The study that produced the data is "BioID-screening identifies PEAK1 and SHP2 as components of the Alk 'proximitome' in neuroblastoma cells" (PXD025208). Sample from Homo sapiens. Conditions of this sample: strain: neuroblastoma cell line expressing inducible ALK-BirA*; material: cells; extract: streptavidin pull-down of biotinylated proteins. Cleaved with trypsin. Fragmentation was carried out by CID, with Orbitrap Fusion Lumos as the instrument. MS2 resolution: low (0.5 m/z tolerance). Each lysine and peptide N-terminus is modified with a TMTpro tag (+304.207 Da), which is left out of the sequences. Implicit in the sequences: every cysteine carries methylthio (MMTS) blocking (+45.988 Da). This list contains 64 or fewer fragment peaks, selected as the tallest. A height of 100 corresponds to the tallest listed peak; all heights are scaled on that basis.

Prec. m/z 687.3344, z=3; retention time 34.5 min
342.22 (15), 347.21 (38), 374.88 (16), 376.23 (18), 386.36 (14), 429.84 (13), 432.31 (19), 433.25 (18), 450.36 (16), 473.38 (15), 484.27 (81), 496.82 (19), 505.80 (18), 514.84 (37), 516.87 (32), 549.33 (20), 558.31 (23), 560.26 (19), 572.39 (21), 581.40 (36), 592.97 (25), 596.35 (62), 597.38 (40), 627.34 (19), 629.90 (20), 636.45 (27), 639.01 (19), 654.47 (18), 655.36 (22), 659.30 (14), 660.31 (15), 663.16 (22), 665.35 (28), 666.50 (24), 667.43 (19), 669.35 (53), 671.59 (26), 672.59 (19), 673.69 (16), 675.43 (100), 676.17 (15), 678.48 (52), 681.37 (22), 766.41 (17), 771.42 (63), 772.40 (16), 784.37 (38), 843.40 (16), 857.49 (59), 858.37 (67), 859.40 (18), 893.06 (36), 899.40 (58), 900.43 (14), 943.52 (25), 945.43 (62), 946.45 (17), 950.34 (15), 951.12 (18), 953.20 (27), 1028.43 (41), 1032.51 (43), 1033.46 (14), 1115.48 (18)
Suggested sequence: AGYSTDESSSSSLHATR 99%
Modifications: only the fixed ones
Formula: C78[13C]7H135N23[15N]2O34
Calculated monoisotopic mass: 2058.9779 Da
Share of listed intensity explained: 61%
Cleavages seen: 13 of 16
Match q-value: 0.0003
Organism: Homo sapiens
Stretches of unproven order: G2-Y3, S4-T5
Marked peaks:
mz,ion
484.27,y4
858.37,y8
771.42,y7
596.35,b3
945.43,y9
857.49,b14++
899.40,b6
1032.51,y10
1028.43,b7
597.38,y5
347.21,y3
784.37,b5
893.06,b15++
581.40,y11++
516.87,y10++
665.35,b4-H2O
636.45,b10-H2O++
592.97,b9-H2O++
943.52,b16++
558.31,b8++
655.36,a4
549.33,b8-H2O++
639.01,y12++
376.23,b1
859.40,y8 13C
1115.48,b8
946.45,y9 13C
766.41,b5-H2O
772.40,y7 13C
473.38,y9++
386.36,y7++
1033.46,y10 13C
900.43,b6 13C
429.84,y8++